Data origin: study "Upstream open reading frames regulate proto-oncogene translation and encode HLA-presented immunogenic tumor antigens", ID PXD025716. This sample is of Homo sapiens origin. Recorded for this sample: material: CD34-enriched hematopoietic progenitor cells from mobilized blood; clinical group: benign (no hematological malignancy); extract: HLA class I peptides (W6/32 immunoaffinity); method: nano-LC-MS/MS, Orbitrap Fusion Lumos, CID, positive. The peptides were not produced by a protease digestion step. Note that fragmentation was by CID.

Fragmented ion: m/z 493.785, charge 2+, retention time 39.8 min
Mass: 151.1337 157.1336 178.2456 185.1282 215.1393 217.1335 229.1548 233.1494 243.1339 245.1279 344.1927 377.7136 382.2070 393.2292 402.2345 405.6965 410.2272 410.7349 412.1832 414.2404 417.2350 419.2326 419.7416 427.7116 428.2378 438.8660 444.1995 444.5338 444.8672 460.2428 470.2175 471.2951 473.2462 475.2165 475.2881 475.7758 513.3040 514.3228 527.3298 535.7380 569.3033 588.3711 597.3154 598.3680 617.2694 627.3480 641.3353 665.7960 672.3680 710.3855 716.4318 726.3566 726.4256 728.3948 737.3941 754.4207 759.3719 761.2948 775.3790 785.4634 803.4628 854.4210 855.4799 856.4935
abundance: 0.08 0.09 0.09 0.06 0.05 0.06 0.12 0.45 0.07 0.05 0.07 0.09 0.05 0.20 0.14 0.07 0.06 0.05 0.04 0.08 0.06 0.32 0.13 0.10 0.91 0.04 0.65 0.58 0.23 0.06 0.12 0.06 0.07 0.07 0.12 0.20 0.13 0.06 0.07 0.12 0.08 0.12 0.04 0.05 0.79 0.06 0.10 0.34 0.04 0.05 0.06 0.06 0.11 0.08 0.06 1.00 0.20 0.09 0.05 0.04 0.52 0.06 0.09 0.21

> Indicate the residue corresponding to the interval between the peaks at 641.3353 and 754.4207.
Spacing 113.0854 -> leucine or isoleucine (L/I), residue mass 113.0841.

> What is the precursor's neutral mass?
Neutral mass = 2 × (m/z − 1.00728) = 985.555 Da.

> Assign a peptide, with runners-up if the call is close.
QRSTPAITL
Match probability: 0.95
Also possible: none in contention

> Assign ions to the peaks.
y2-H2O = 215.1393; y2 = 233.1494; b7++ = 377.7136; b8-H2O++ = 419.2326; b8++ = 428.2378; b4 = 473.2462; y5 = 514.3228; b6 = 641.3353; a7 = 726.4256; b7-NH3 = 737.3941; b7 = 754.4207
Likely also present: ALSQINTKL (2+), giving b2 = 185.1282; y4 = 475.2881; b5 = 513.3040; y5 = 588.3711; b6 = 627.3480; y6 = 716.4318; b7 = 728.3948; y7 = 803.4628; b8 = 856.4935